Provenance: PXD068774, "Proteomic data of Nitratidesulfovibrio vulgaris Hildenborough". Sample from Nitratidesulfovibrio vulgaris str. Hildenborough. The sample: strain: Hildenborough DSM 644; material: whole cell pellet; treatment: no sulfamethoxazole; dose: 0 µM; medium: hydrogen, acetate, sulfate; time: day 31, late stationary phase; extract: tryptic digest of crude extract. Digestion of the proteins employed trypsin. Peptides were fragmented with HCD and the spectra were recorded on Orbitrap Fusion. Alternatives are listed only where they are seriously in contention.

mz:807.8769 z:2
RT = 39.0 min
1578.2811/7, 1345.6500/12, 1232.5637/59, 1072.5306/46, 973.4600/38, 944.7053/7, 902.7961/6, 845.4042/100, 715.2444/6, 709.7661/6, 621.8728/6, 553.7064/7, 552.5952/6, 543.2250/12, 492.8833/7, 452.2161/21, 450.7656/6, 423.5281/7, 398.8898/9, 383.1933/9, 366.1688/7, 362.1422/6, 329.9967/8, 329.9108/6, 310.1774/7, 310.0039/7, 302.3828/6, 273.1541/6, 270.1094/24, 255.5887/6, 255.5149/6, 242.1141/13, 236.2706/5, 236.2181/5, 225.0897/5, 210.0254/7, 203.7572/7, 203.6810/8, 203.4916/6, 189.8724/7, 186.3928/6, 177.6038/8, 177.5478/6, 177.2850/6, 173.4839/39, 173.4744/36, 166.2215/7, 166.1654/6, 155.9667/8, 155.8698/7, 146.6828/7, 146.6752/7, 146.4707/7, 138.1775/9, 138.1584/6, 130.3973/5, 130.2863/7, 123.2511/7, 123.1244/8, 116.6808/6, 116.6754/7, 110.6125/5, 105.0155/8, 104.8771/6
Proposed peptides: {"(+57.02)-DPIC(+57.02)VQPDETVER": 0.25, "D(+57.02)PIC(+57.02)VQPDETVER": 0.10, "another sequence or form": 0.65}
Same sequence; the site is what is uncertain.
Measured neutral mass: 1613.739 Da
Identified fragments, taking the likeliest candidate:
1578.2811/7 <?>, 1345.6500/12 <y11>, 1232.5637/59 <y10>, 1072.5306/46 <y9>, 973.4600/38 <y8>, 944.7053/7 <?>, 902.7961/6 <?>, 845.4042/100 <y7>, 715.2444/6 <?>, 709.7661/6 <?>, 621.8728/6 <?>, 553.7064/7 <?>, 552.5952/6 <?>, 543.2250/12 <b4>, 492.8833/7 <?>, 452.2161/21 <?>, 450.7656/6 <?>, 423.5281/7 <?>, 398.8898/9 <?>, 383.1933/9 <b3>, 366.1688/7 <y6-NH3²⁺>, 362.1422/6 <?>, 329.9967/8 <?>, 329.9108/6 <?>, 310.1774/7 <?>, 310.0039/7 <?>, 302.3828/6 <?>, 273.1541/6 <?>, 270.1094/24 <b2>, 255.5887/6 <?>, 255.5149/6 <?>, 242.1141/13 <a2>, 236.2706/5 <?>, 236.2181/5 <?>, 225.0897/5 <?>, 210.0254/7 <?>, 203.7572/7 <?>, 203.6810/8 <?>, 203.4916/6 <?>, 189.8724/7 <?>, 186.3928/6 <?>, 177.6038/8 <?>, 177.5478/6 <?>, 177.2850/6 <?>, 173.4839/39 <?>, 173.4744/36 <?>, 166.2215/7 <?>, 166.1654/6 <?>, 155.9667/8 <?>, 155.8698/7 <?>, 146.6828/7 <?>, 146.6752/7 <?>, 146.4707/7 <?>, 138.1775/9 <?>, 138.1584/6 <?>, 130.3973/5 <?>, 130.2863/7 <?>, 123.2511/7 <?>, 123.1244/8 <?>, 116.6808/6 <?>, 116.6754/7 <?>, 110.6125/5 <?>, 105.0155/8 <?>, 104.8771/6 <?>